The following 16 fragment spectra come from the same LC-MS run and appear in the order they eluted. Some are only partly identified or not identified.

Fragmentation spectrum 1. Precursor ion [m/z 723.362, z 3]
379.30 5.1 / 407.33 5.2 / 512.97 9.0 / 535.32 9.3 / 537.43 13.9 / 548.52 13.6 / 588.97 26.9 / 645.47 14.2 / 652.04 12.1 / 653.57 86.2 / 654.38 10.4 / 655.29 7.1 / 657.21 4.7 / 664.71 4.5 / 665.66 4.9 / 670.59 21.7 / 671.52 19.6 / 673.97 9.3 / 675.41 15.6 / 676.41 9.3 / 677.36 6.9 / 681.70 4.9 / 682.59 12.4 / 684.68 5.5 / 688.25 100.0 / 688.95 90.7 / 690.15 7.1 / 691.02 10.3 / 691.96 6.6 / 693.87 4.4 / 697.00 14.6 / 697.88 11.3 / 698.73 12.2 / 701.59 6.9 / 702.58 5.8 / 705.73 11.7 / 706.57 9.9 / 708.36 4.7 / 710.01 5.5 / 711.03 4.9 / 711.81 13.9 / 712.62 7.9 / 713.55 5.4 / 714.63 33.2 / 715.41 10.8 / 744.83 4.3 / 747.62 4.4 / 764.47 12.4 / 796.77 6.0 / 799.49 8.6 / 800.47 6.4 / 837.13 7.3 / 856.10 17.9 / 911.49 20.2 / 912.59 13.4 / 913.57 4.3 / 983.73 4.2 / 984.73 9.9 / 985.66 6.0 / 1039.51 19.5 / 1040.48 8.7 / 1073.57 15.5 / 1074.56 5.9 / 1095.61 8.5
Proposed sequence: (+57.02)-IKTDGAAPNVAPSDVGGGGGTNR
Estimated confidence: 0.30
Not ruled out: IKTD(+57.02)GAAPNVAPSDVGGGGGTNR 0.05; something else 0.65
Precursor neutral mass: 2167.064 Da
Identified fragments (first sequence): 512.97 (b10 2+) | 537.43 (y12 2+) | 548.52 (b11 2+) | 675.41 (y8) | 688.95 (b14-H2O 2+) | 714.63 (b7) | 747.62 (b15 2+) | 1073.57 (y12) | 1074.56 (y12 13C) | 1095.61 (b11)

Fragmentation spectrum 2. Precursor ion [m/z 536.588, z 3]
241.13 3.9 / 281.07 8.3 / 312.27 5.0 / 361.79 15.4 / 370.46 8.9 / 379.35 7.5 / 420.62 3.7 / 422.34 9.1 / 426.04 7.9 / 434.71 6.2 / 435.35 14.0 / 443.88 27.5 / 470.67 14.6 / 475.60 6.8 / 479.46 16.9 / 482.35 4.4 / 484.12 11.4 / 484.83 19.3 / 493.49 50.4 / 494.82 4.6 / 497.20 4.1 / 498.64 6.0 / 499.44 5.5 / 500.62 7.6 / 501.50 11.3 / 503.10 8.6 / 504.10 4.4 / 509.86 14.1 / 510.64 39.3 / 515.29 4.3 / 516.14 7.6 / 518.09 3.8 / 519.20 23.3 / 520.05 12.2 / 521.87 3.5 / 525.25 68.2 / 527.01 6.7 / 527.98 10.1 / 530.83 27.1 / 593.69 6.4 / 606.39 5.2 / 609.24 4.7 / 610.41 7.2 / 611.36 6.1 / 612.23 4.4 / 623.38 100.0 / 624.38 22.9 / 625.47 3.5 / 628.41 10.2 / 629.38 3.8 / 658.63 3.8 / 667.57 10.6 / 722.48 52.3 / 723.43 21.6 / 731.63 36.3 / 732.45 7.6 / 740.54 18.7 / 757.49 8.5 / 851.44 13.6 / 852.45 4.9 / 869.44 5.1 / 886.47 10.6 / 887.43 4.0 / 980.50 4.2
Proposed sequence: (+43.01)-NRKDAEEWFNQK
Estimated confidence: 0.45
Not ruled out: something else 0.55
Precursor neutral mass: 1606.742 Da
Identified fragments: 361.79 (y5 2+) | 370.46 (b6-H2O 2+) | 379.35 (b6 2+) | 443.88 (b7 2+) | 527.98 (b8-H2O 2+) | 530.83 (precursor-H2O 3+) | 628.41 (b5) | 629.38 (b5 13C) | 667.57 (b10 2+) | 722.48 (y5) | 723.43 (y5 13C) | 731.63 (b11 2+) | 757.49 (b6) | 851.44 (y6) | 852.45 (y6 13C) | 886.47 (b7) | 887.43 (b7 13C) | 980.50 (y7)

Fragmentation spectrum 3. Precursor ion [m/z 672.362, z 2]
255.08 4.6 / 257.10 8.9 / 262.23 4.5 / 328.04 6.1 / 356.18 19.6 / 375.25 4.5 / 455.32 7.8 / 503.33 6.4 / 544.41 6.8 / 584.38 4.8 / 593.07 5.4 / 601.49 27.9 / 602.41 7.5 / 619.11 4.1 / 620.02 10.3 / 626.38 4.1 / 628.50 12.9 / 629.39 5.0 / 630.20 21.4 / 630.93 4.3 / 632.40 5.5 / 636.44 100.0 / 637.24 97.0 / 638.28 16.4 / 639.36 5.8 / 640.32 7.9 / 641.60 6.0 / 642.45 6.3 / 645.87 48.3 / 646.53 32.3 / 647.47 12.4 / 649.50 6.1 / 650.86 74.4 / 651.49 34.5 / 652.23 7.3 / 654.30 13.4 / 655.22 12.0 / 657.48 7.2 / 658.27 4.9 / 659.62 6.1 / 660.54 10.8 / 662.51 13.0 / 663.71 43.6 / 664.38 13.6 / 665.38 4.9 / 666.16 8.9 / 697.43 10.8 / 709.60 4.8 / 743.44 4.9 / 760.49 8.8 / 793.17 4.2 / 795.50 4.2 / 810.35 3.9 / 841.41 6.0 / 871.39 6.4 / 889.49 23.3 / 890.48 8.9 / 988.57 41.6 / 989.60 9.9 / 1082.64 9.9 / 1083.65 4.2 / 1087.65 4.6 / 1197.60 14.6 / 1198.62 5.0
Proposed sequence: (+43.01)-VNVVEQEKIDK
Estimated confidence: 0.85
Not ruled out: something else 0.15
Intensity explained: 30%
Precursor neutral mass: 1342.709 Da
Identified fragments: 257.10 (b2) | 262.23 (y2) | 356.18 (b3) | 375.25 (y3) | 455.32 (b4) | 503.33 (y4) | 544.41 (y9 2+) | 584.38 (b5) | 601.49 (y10 2+) | 632.40 (y5) | 663.71 (precursor-H2O 2+) | 743.44 (y6-NH3) | 760.49 (y6) | 841.41 (b7) | 871.39 (y7-H2O) | 889.49 (y7) | 890.48 (y7 13C) | 988.57 (y8) | 989.60 (y8 13C) | 1082.64 (b9) | 1083.65 (b9 13C) | 1087.65 (y9) | 1197.60 (b10) | 1198.62 (b10 13C)

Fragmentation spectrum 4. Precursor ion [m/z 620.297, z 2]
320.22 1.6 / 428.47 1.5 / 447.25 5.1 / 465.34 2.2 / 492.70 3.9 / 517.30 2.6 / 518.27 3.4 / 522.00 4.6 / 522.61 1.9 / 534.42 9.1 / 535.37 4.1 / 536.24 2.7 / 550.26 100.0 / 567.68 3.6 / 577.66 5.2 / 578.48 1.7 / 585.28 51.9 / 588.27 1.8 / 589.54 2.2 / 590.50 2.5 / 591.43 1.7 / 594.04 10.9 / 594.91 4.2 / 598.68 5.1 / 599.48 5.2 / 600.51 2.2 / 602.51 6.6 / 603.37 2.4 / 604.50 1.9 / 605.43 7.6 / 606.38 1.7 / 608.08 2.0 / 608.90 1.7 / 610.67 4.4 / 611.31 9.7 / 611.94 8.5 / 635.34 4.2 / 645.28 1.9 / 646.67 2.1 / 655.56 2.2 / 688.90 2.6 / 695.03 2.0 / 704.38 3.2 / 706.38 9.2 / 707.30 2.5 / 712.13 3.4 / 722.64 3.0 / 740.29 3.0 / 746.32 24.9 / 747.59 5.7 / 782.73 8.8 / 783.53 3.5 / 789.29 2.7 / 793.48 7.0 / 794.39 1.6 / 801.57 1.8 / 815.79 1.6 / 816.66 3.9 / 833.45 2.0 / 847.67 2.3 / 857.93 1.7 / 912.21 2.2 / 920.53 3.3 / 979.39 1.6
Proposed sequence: (+43.01)-YLSEVASGENK
Estimated confidence: 0.90
Intensity explained: 18%
Protein's organism: Mus musculus
Precursor neutral mass: 1238.579 Da
Identified fragments: 447.25 (y4) | 518.27 (b4-H2O) | 534.42 (y5) | 535.37 (y5 13C) | 605.43 (y6) | 606.38 (y6 13C) | 611.31 (precursor-H2O 2+) | 635.34 (b5) | 704.38 (y7) | 706.38 (b6) | 707.30 (b6 13C) | 793.48 (b7) | 794.39 (b7 13C) | 833.45 (y8) | 920.53 (y9)

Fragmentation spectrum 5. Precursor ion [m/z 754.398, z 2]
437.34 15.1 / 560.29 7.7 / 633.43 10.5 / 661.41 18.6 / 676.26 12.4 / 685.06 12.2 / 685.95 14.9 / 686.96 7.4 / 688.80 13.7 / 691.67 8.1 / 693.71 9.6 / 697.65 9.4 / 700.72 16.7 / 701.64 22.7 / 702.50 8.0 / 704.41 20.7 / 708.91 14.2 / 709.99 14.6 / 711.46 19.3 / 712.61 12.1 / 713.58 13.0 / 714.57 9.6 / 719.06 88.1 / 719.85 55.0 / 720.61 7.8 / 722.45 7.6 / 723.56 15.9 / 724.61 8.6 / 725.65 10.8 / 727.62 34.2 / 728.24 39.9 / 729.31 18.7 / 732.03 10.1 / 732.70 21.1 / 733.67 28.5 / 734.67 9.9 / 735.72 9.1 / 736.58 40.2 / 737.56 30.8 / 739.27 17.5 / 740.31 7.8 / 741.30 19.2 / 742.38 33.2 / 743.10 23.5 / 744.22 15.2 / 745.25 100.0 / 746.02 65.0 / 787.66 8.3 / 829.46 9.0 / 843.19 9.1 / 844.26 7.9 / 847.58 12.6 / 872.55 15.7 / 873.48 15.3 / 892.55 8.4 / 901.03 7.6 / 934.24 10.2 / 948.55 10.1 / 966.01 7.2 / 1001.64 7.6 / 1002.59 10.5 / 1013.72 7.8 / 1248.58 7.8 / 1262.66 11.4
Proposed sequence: unknown
Precursor neutral mass: 1506.781 Da

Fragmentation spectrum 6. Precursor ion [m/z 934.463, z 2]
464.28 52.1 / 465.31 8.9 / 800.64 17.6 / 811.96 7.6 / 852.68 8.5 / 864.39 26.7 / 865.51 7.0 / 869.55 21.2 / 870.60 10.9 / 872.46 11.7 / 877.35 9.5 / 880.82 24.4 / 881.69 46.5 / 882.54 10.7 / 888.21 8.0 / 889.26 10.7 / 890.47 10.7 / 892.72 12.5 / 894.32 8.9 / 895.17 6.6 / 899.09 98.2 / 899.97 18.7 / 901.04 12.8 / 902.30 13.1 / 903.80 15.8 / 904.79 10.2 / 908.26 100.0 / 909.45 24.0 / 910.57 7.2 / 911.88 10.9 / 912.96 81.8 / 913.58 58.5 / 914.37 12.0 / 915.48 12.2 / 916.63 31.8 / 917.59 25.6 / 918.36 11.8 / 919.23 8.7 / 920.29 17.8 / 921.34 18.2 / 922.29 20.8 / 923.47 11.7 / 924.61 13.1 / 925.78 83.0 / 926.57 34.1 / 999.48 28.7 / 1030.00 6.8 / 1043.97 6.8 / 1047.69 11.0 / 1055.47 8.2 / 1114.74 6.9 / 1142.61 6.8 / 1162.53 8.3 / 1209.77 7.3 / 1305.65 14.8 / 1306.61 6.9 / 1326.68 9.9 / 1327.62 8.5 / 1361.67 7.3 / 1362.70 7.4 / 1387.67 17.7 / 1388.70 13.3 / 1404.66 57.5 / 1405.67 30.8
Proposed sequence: (+43.01)-AGRVDLVDESGYVPGYK
Estimated confidence: 0.70
Not ruled out: something else 0.30
Precursor neutral mass: 1866.911 Da
Identified fragments: 464.28 (y4) | 465.31 (y4 13C) | 869.55 (b8) | 925.78 (precursor-H2O 2+) | 999.48 (y9) | 1142.61 (b11) | 1305.65 (b12) | 1306.61 (b12 13C) | 1326.68 (y12) | 1327.62 (y12 13C) | 1387.67 (b13-NH3) | 1388.70 (b13-NH3 13C) | 1404.66 (b13) | 1405.67 (b13 13C)

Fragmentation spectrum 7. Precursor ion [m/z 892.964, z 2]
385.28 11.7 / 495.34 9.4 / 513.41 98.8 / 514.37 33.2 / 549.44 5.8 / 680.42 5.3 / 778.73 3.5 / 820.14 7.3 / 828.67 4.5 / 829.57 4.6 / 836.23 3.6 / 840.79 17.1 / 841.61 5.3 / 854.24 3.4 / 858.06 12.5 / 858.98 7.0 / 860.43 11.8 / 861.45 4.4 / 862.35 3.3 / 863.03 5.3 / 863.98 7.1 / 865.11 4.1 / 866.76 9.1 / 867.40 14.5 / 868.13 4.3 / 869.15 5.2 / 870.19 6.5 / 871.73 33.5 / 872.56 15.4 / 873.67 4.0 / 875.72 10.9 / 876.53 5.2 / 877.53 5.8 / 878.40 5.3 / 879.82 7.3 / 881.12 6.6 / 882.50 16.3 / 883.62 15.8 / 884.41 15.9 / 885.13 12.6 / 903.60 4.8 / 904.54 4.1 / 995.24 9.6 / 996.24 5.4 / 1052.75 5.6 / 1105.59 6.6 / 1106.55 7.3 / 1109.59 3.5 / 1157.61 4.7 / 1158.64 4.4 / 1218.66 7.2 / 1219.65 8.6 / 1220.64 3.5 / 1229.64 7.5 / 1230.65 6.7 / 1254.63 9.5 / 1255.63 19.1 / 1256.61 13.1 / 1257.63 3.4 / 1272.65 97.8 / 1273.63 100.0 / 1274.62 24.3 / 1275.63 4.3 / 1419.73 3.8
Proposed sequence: (+43.01)-SVHSLISDFKDPPTAK
Estimated confidence: 0.35
Not ruled out: something else 0.65
Precursor neutral mass: 1783.913 Da
Identified fragments: 495.34 (y5-H2O) | 513.41 (y5) | 514.37 (y5 13C) | 549.44 (b5-H2O) | 680.42 (b6) | 882.50 (b8) | 903.60 (y8) | 1105.59 (y10) | 1157.61 (b10) | 1218.66 (y11) | 1254.63 (b11-H2O) | 1255.63 (b11-NH3) | 1256.61 (b11-NH3 13C) | 1272.65 (b11)

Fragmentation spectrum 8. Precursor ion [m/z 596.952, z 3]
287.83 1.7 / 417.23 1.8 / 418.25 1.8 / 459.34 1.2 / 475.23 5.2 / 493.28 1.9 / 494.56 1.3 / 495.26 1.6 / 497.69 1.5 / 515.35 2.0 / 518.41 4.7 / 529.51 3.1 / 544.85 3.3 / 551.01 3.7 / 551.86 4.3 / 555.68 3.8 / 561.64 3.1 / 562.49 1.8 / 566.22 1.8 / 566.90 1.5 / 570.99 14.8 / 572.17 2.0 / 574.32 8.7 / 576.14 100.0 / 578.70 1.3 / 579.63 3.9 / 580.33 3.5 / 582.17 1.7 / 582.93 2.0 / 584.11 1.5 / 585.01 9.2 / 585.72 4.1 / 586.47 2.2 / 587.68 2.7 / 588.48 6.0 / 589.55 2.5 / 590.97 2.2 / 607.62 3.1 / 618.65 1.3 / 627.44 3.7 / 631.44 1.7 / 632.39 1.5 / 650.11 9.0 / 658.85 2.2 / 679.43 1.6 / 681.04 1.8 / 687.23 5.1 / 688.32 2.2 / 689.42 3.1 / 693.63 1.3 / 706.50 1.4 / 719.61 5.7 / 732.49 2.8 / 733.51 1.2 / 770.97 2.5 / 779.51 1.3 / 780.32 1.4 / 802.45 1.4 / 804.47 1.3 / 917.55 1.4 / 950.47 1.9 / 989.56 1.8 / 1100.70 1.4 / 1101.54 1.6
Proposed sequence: no reliable match
Precursor neutral mass: 1787.834 Da

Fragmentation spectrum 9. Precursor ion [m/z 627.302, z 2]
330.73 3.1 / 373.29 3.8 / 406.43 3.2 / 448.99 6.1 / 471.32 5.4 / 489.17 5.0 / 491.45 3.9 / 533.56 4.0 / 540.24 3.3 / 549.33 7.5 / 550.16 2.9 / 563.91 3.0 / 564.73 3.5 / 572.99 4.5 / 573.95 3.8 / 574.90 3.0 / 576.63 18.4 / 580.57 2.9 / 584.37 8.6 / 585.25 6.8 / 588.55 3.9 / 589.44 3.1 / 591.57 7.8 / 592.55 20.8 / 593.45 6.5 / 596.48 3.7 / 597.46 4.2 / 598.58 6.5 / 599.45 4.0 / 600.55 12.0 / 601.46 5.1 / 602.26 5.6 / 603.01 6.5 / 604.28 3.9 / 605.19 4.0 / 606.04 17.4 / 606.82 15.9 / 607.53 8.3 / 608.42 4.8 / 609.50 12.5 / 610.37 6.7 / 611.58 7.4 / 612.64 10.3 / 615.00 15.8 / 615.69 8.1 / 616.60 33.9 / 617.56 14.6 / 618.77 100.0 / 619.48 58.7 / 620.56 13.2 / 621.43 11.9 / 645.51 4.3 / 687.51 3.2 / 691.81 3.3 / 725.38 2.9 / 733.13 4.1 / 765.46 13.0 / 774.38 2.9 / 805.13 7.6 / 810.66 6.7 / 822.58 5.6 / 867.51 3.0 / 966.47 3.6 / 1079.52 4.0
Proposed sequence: (+43.01)-IC(+57.02)TASENFLR
Estimated confidence: 0.45
Not ruled out: something else 0.55
Precursor neutral mass: 1252.589 Da
Identified fragments: 471.32 (b4-H2O) | 489.17 (b4) | 549.33 (y4) | 550.16 (y4 13C) | 618.77 (precursor-H2O 2+) | 765.46 (y6) | 966.47 (b8)

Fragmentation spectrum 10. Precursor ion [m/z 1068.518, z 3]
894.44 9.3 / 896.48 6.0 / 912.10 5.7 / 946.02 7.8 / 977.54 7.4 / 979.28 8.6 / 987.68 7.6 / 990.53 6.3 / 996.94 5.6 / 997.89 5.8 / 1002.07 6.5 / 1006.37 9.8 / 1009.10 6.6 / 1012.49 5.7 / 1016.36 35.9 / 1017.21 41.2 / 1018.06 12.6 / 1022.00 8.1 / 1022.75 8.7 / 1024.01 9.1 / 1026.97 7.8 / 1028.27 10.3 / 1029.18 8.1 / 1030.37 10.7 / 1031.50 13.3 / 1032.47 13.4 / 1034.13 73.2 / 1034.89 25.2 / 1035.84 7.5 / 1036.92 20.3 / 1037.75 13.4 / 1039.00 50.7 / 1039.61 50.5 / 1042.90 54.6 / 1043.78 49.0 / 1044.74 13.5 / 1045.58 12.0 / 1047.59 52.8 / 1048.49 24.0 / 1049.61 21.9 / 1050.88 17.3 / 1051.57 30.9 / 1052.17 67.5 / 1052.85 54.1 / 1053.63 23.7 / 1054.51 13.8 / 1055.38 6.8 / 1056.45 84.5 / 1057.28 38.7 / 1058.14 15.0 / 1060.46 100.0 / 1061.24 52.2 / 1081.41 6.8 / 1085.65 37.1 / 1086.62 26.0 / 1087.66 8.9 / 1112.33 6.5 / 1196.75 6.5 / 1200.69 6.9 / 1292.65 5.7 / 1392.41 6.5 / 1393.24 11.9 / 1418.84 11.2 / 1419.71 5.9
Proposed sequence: SRSPGTPAGEGSGSPPKWQIGEQEFEALM(+15.99)R isolated at M+1
Estimated confidence: 0.25
Not ruled out: something else 0.75
Precursor neutral mass: 3202.532 Da (M+1 peak)
Identified fragments: 1031.50 (y17 2+) | 1039.61 (y8) | 1060.46 (y18 2+) | 1196.75 (y21 2+)

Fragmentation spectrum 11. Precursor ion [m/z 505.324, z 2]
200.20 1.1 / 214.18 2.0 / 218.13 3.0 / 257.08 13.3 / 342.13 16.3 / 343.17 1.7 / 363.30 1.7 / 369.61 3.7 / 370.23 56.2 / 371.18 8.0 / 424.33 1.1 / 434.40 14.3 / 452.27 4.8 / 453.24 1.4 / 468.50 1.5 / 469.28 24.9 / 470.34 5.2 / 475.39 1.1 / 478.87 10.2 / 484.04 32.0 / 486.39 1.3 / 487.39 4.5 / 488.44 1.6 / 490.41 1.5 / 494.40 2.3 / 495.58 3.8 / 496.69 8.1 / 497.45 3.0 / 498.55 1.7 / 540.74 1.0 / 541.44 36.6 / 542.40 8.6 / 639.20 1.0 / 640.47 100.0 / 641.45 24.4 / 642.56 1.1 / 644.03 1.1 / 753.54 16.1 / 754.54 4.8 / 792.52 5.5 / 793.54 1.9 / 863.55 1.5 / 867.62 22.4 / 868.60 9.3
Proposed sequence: (+43.01)-VNIVPLIAK
Estimated confidence: 0.85
Not ruled out: something else 0.15
Intensity explained: 81%
Precursor neutral mass: 1008.633 Da
Identified fragments: 218.13 (y2) | 257.08 (b2) | 342.13 (a3) | 370.23 (b3) | 371.18 (b3 13C) | 434.40 (y8 2+) | 452.27 (b4-NH3) | 453.24 (b4-NH3 13C) | 469.28 (b4) | 470.34 (b4 13C) | 541.44 (y5) | 542.40 (y5 13C) | 640.47 (y6) | 641.45 (y6 13C) | 753.54 (y7) | 754.54 (y7 13C) | 792.52 (b7) | 793.54 (b7 13C) | 863.55 (b8) | 867.62 (y8) | 868.60 (y8 13C)

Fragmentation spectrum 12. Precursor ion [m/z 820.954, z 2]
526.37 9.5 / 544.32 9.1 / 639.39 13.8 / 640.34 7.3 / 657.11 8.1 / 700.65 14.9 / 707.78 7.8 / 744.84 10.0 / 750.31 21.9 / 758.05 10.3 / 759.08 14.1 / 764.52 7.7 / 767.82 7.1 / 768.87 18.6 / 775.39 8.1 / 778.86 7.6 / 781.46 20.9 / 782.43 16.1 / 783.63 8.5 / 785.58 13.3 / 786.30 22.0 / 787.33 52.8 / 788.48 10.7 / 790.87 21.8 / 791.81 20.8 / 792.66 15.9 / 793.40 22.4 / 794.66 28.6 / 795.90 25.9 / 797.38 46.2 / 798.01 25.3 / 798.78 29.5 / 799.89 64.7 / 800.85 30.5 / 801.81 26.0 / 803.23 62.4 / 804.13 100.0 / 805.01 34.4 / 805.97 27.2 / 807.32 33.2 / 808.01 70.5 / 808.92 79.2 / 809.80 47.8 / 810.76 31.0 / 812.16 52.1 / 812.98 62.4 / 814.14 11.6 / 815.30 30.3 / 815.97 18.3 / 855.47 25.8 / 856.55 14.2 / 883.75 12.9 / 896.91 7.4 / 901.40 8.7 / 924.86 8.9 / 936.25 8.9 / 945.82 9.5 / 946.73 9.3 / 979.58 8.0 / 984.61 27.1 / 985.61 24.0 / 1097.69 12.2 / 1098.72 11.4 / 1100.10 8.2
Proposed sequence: (+43.01)-VVSNTIEPLTLFHK
Estimated confidence: 0.35
Not ruled out: something else 0.65
Precursor neutral mass: 1639.893 Da
Identified fragments: 526.37 (b5-H2O or y4-H2O) | 544.32 (y4 or b5) | 639.39 (b6-H2O) | 657.11 (y11 2+ or b6) | 786.30 (b7) | 812.16 (precursor-H2O 2+) | 855.47 (y7) | 856.55 (y7 13C) | 979.58 (b9-NH3) | 984.61 (y8) | 1097.69 (y9 or b10)

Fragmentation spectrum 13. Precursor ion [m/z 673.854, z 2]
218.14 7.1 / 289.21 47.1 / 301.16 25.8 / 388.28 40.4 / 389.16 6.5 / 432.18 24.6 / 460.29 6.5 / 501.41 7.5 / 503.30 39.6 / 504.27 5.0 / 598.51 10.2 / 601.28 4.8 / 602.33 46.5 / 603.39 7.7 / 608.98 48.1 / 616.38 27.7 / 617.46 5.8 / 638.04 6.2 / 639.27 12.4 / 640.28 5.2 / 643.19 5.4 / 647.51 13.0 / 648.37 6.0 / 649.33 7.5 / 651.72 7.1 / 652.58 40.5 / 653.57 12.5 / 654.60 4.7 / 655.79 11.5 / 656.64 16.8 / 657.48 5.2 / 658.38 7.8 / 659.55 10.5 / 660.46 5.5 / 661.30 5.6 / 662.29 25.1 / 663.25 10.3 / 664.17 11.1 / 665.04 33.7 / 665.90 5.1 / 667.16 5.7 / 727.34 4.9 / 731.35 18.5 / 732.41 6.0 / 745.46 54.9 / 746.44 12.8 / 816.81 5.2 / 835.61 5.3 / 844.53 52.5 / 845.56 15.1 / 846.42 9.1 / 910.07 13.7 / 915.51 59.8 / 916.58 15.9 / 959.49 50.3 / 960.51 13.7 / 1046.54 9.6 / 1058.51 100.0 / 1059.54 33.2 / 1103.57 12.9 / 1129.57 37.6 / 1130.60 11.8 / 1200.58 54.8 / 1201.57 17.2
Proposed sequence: (+43.01)-SLGMAVEDLVAAK
Estimated confidence: 0.90
Intensity explained: 77%
Protein's organism: Mus musculus
Precursor neutral mass: 1345.693 Da
Identified fragments: 218.14 (y2) | 289.21 (y3) | 301.16 (b3) | 388.28 (y4) | 389.16 (y4 13C) | 432.18 (b4) | 501.41 (y5) | 503.30 (b5) | 504.27 (b5 13C) | 602.33 (b6) | 603.39 (b6 13C) | 608.98 (y12 2+) | 616.38 (y6) | 617.46 (y6 13C) | 665.04 (precursor-H2O 2+) | 727.34 (y7-H2O) | 731.35 (b7) | 732.41 (b7 13C) | 745.46 (y7) | 746.44 (y7 13C) | 844.53 (y8) | 845.56 (y8 13C) | 846.42 (b8) | 915.51 (y9) | 916.58 (y9 13C) | 959.49 (b9) | 960.51 (b9 13C) | 1046.54 (y10) | 1058.51 (b10) | 1059.54 (b10 13C) | 1103.57 (y11) | 1129.57 (b11) | 1130.60 (b11 13C) | 1200.58 (b12) | 1201.57 (b12 13C)

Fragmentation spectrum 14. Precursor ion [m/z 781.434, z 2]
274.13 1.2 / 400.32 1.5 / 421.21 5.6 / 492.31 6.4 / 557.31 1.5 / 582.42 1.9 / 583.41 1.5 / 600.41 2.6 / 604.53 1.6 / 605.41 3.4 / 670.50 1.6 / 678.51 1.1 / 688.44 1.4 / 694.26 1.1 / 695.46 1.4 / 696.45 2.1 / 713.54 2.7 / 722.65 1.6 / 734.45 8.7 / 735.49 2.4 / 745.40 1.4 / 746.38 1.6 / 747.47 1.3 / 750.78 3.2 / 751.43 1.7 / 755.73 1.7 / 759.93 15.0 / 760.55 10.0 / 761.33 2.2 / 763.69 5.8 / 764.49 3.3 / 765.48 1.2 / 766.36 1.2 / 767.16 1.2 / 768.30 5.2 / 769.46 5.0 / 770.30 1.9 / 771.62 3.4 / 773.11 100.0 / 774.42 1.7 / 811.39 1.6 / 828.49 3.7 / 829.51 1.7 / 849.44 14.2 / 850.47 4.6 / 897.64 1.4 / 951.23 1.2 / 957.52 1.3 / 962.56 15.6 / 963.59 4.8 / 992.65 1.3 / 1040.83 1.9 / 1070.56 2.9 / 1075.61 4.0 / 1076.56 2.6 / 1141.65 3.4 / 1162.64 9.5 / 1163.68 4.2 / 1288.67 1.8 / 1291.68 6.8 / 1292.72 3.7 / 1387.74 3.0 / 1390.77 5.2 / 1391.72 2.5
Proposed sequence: (+43.01)-KVESLLDELAFVR
Estimated confidence: 0.90
Intensity explained: 40%
Protein's organism: Mus musculus
Precursor neutral mass: 1560.853 Da
Identified fragments: 421.21 (y3) | 492.31 (y4) | 600.41 (b5) | 605.41 (y5) | 696.45 (b6-NH3) | 713.54 (b6) | 734.45 (y6) | 735.49 (y6 13C) | 828.49 (b7) | 829.51 (b7 13C) | 849.44 (y7) | 850.47 (y7 13C) | 957.52 (b8) | 962.56 (y8) | 963.59 (y8 13C) | 1070.56 (b9) | 1075.61 (y9) | 1076.56 (y9 13C) | 1141.65 (b10) | 1162.64 (y10) | 1163.68 (y10 13C) | 1288.67 (b11) | 1291.68 (y11) | 1292.72 (y11 13C) | 1387.74 (b12) | 1390.77 (y12) | 1391.72 (y12 13C)

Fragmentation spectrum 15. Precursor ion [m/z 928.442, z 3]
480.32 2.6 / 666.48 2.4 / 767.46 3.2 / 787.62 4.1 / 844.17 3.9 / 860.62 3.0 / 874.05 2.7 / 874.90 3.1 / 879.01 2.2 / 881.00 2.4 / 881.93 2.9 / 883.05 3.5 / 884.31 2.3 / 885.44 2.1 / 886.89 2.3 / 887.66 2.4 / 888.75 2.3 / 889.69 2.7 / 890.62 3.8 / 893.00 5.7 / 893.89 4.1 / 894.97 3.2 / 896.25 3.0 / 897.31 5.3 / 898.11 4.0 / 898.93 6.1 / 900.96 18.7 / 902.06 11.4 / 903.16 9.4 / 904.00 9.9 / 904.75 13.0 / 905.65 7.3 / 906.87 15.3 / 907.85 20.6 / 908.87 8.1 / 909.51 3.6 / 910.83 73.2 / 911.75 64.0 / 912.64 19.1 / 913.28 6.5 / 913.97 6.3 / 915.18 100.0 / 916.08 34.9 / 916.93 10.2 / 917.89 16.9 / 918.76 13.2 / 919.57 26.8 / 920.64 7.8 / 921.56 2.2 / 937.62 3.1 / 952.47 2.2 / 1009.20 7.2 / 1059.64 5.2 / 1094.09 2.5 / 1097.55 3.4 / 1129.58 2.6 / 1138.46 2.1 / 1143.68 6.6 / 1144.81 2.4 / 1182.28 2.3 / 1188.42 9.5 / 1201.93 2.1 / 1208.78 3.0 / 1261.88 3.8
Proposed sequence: (+43.01)-ADQELLMYSHDNIIC(+57.02)GITSVAFSR
Estimated confidence: 0.75
Not ruled out: something else 0.25
Precursor neutral mass: 2782.304 Da
Identified fragments: 480.32 (y4) | 666.48 (y6) | 767.46 (y7) | 915.18 (b15-H2O 2+) | 919.57 (y9-H2O) | 920.64 (y9-H2O 13C) | 937.62 (y9) | 952.47 (b16 2+) | 1059.64 (b18 2+) | 1097.55 (y10) | 1188.42 (b21 2+)

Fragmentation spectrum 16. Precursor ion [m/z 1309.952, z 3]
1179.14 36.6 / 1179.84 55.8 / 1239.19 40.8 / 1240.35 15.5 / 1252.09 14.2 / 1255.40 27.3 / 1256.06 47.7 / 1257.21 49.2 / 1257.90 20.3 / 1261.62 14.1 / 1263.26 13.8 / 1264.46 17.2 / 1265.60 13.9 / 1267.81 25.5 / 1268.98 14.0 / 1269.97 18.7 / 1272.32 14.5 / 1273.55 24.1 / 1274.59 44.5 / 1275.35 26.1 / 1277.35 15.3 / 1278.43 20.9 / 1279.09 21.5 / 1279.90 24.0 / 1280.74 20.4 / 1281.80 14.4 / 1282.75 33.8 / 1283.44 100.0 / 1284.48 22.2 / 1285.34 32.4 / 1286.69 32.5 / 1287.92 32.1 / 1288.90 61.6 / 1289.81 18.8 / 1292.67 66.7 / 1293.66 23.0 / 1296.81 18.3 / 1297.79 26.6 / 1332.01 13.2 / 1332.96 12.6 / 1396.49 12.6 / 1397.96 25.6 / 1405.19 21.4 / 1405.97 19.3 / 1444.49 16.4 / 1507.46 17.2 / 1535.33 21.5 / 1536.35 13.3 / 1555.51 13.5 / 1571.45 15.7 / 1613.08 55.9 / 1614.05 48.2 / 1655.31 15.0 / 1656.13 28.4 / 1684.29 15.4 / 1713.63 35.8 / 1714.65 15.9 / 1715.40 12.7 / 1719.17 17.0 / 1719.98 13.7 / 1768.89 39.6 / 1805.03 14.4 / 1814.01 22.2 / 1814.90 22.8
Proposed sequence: none found
Precursor neutral mass: 3926.834 Da

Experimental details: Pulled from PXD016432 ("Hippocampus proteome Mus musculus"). The biological material was derived from Mus musculus. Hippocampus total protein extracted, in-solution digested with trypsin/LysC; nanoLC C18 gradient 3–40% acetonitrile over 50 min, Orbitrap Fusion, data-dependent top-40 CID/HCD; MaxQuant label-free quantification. The protease used was trypsin. Instrument = Orbitrap Fusion ETD; fragmentation = CID. Expect fragment mass errors of up to 0.5 m/z.